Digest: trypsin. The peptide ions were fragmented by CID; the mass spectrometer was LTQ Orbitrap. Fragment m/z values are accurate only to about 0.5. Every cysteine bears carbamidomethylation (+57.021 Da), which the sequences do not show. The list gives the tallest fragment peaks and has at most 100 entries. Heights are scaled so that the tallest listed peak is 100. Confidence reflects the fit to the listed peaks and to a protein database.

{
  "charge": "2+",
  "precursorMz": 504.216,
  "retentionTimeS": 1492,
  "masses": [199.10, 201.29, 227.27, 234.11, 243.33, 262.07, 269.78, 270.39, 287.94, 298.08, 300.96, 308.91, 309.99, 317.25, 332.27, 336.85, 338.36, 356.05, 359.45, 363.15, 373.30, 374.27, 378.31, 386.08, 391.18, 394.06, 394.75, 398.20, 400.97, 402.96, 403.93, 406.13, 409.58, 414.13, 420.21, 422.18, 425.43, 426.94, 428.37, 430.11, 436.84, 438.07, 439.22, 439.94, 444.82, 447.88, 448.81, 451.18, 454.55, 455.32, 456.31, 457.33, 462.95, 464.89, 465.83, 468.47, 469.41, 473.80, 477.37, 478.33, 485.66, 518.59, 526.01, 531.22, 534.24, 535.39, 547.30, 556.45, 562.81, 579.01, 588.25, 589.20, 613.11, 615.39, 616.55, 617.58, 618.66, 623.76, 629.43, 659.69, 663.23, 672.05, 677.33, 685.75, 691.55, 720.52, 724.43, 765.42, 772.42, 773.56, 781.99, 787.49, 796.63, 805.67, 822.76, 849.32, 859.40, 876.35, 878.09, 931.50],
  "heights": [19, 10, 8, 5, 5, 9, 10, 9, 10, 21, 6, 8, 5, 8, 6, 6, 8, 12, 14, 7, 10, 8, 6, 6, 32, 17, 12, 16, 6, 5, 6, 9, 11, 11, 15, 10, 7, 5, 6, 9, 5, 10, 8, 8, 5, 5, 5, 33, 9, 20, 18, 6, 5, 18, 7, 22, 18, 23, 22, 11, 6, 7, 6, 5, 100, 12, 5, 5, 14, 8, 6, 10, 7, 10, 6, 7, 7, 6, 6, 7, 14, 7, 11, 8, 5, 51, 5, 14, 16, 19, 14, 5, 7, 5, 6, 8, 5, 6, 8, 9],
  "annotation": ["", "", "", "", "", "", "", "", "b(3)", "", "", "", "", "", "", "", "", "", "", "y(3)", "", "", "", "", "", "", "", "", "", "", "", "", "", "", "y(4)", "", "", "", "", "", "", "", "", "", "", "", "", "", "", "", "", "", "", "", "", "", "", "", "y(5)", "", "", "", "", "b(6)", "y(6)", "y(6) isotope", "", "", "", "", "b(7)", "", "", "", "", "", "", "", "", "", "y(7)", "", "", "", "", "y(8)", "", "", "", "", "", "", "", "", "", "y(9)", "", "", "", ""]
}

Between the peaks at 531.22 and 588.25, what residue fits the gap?
The gap is 57.03, which matches glycine (G), residue mass 57.02.

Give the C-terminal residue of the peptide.
Arginine, i.e. R.

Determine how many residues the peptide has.
11 residues in total.

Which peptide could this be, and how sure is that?
#1 ASEGEGGGGMR (confidence 0.99)

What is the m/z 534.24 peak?
m/z 534.24 represents y(6), namely the last 6 residues (GGGGMR), charge 1+.

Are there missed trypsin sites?
No site was missed.